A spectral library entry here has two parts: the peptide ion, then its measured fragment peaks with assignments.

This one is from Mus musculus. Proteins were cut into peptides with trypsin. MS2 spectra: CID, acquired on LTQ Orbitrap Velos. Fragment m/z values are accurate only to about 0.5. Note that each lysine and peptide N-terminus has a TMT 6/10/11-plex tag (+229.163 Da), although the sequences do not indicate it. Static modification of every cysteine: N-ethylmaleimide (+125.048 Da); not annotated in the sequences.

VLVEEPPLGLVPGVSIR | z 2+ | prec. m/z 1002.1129
	329.3  79 [b1]
	442.3  159 [b2]
	529.4  33
	541.5  144 [b3]
	604.8  34
	628.4  207 [y6]
	629.6  32 [y6 13C]
	657.4  35
	670.6  228 [b4]
	671.5  44 [b4 13C]
	679.3  101
	727.6  35 [y7]
	734.0  32
	747.4  30
	771.5  97 [a5]
	797.6  31
	799.5  570 [b5]
	800.5  113 [b5 13C]
	801.5  30
	828.6  35
	852.8  29
	861.3  84
	880.1  31
	891.8  30
	894.7  37
	896.4  40 [b6]
	897.6  79 [y9]
	910.6  45
	912.5  33
	914.5  51
	923.0  30
	934.1  35
	945.8  50
	950.9  62
	970.1  425
	971.0  47
	971.9  29
	981.0  56
	982.1  93
	984.2  70
	987.9  85
	993.2  119 [parent-H2O(2+)]
	1031.2  49
	1033.7  34
	1043.0  43
	1047.5  70
	1050.1  31
	1056.4  32
	1067.0  52
	1072.7  64
	1075.3  33
	1081.3  67
	1086.2  30
	1099.6  42
	1101.5  49
	1105.6  31
	1106.6  48 [b8]
	1107.7  52 [y11]
	1110.9  35
	1121.3  76
	1128.8  52
	1130.3  58
	1142.6  30
	1157.4  45
	1163.6  51 [b9]
	1174.5  37
	1175.5  36
	1178.0  31
	1185.7  34
	1204.7  1000 [y12]
	1205.6  244 [y12 13C]
	1206.7  126
	1210.5  48
	1211.5  31
	1236.5  30
	1242.6  39
	1276.8  48 [b10]
	1286.0  31
	1309.7  74
	1315.1  76
	1320.6  38
	1325.7  70
	1326.7  43
	1333.7  204 [y13]
	1375.8  171 [b11]
	1376.9  32 [b11 13C]
	1387.0  30
	1390.3  76
	1406.6  38
	1455.6  37
	1462.8  170 [y14]
	1463.8  71 [y14 13C]
	1561.8  130 [y15]
	1563.0  43 [y15 13C]
	1674.9  163 [y16]
	1676.6  78
	1728.3  31
	1846.0  39
	1846.9  38
	1848.9  33
Assignment confidence: confident, 99%

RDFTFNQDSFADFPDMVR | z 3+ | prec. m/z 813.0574
	251.2  31
	405.2  236 [y3]
	406.2  58 [y3 13C]
	473.4  73
	501.3  42 [b2]
	505.5  49
	506.4  66
	514.6  50
	556.0  61
	561.3  35
	569.6  75
	570.6  49
	578.7  58
	610.3  37
	617.4  153 [y5]
	618.3  63 [y5 13C]
	619.2  96
	620.3  30
	627.3  821 [b8(2+)]
	627.9  845
	628.9  51
	635.2  68
	636.2  54
	648.6  38
	656.5  65
	661.9  97 [b9-H2O(2+)]
	662.8  42
	671.1  273 [b9(2+)]
	672.0  47
	691.3  40
	700.1  57
	710.4  43
	715.5  40
	727.1  33
	730.5  82
	733.8  29
	735.1  92
	736.1  91
	740.3  55
	744.6  223 [b10(2+)]
	745.4  62
	749.1  46
	764.4  712 [y6]
	765.4  376 [y6 13C]
	766.3  100
	767.3  40
	772.6  63
	773.4  47
	775.4  58
	780.1  283 [b11(2+)]
	781.2  52
	798.9  38
	801.7  110
	807.5  52
	819.7  32
	828.7  151
	829.4  131
	837.3  496 [b12(2+)]
	837.9  1000
	839.0  131
	848.5  106
	858.7  29
	872.2  118
	872.8  59
	879.4  259 [y7]
	880.4  121 [y7 13C]
	881.2  53
	896.5  48 [b5]
	902.1  34
	911.3  281 [b13(2+)]
	926.6  186
	927.5  43
	931.9  60
	932.9  37
	941.5  73
	950.4  152 [y8]
	951.5  119
	961.1  29
	1006.3  29
	1008.5  72
	1017.2  522 [b15(2+)]
	1018.0  186
	1082.6  60 [b16(2+)]
	1083.5  47
	1097.5  113 [y9]
	1098.5  107
	1099.6  38
	1101.7  51
	1132.3  73
	1133.1  52
	1141.1  50
	1142.3  76
	1184.5  270 [y10]
	1185.5  292
	1186.6  82
	1253.6  53 [b8]
	1254.5  44 [b8 13C]
	1299.5  60 [y11]
	1300.5  86
	1410.6  34
Assignment confidence: confident, 99%

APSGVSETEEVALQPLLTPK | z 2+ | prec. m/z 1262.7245
	376.3  37 [y1]
	473.3  460 [y2]
	474.4  104 [y2 13C]
	530.4  18
	542.4  26 [b4]
	556.4  27 [y3-H2O]
	574.5  144 [y3]
	575.5  61 [y3 13C]
	613.2  18
	641.3  48 [b5]
	642.4  27
	658.3  25
	687.5  74 [y4]
	688.4  30 [y4 13C]
	728.3  39 [b6]
	853.6  19
	857.4  80 [b7]
	858.5  33 [b7 13C]
	879.6  50 [y6-H2O]
	880.6  47
	897.6  662 [y6]
	898.6  442 [y6 13C]
	899.7  35
	916.3  17
	958.4  31 [b8]
	959.5  27
	1007.6  47 [y7-H2O]
	1008.6  116 [y7-NH3]
	1009.6  110
	1025.7  120 [y7]
	1026.6  86 [y7 13C]
	1086.6  23
	1087.5  97 [b9]
	1088.6  53 [b9 13C]
	1113.1  79
	1138.7  96 [y8]
	1139.7  81 [y8 13C]
	1140.6  20
	1148.8  20
	1173.9  17
	1183.7  26
	1184.8  19
	1185.9  37
	1199.4  27
	1200.5  28
	1209.8  148 [y9]
	1210.7  144
	1211.7  36
	1216.5  147 [b10]
	1217.5  147
	1218.6  24
	1232.1  39
	1241.2  72
	1245.3  47
	1254.3  41
	1308.7  41 [y10]
	1309.8  74
	1311.0  18
	1315.6  175 [b11]
	1316.5  219
	1317.7  29
	1327.5  19
	1328.6  56
	1345.8  21
	1356.1  19
	1386.6  243 [b12]
	1387.6  240 [b12 13C]
	1388.6  25
	1389.5  35
	1437.9  36 [y11]
	1438.9  38 [y11 13C]
	1482.6  19
	1499.7  266 [b13]
	1500.7  390
	1501.7  74
	1516.7  65
	1517.7  68
	1518.7  23
	1519.5  20
	1529.2  17
	1566.9  20 [y12]
	1599.7  21
	1600.7  43
	1609.9  19
	1610.8  37 [b14-NH3]
	1627.7  561 [b14]
	1628.7  1000
	1629.8  124
	1630.7  30
	1668.0  23 [y13]
	1669.0  74
	1725.7  18
	1837.9  25 [b16]
	1838.8  85
	1839.8  24
	1883.9  34 [y15]
	1884.9  61
	1950.8  62
	1951.9  248
	1952.9  30
Assignment confidence: confident, 99%

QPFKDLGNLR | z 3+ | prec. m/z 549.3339
	175.2  38 [y1]
	230.2  89 [y4(2+)]
	248.3  20
	330.2  81 [a1]
	348.6  19
	358.2  190 [b1]
	359.2  19 [b1 13C]
	376.3  35
	413.3  62
	428.4  37
	433.4  20
	434.3  23
	444.2  54
	450.4  31
	458.3  20
	459.3  25 [y4]
	464.4  118
	469.9  57
	473.5  25
	475.5  27
	480.4  66
	489.1  28
	491.6  26
	492.7  27
	501.7  25
	504.4  20
	505.4  45
	506.5  37
	508.6  27
	513.0  26
	513.9  42
	517.3  20
	518.9  20
	520.3  31
	521.3  34
	523.2  73
	526.5  49
	527.6  48
	529.2  47
	530.5  23
	531.3  105
	532.4  73
	533.7  30
	534.6  43
	535.5  32
	536.6  29
	537.3  59
	537.9  1000 [b5(2+)]
	539.4  22
	540.5  98
	542.3  39
	543.5  137 [parent-H2O(3+)]
	555.3  22
	572.4  592 [y5]
	573.4  74 [y5 13C]
	586.2  21
	588.2  25
	594.5  55
	595.3  47
	596.5  22
	610.5  29
	622.9  77
	631.4  22
	636.2  65
	639.7  22
	641.3  43
	644.0  47
	645.0  727 [y9(2+)]
	645.9  48
	649.8  26
	650.8  26
	657.2  21
	665.9  27
	671.1  24
	677.5  21
	679.9  331 [b8(2+)]
	680.8  55
	683.6  43
	687.4  34 [y6]
	690.4  36
	691.3  21
	697.4  34
	700.2  90
	701.4  28
	708.7  92
	709.4  26
	715.7  23
	716.5  21
	717.4  95
	722.4  71
	735.8  35
	736.5  211 [b9(2+)]
	737.4  65
	744.7  465
	745.6  410
	746.5  270
	917.5  25
	919.6  25
	942.5  21
	943.5  19
Assignment confidence: confident, 99%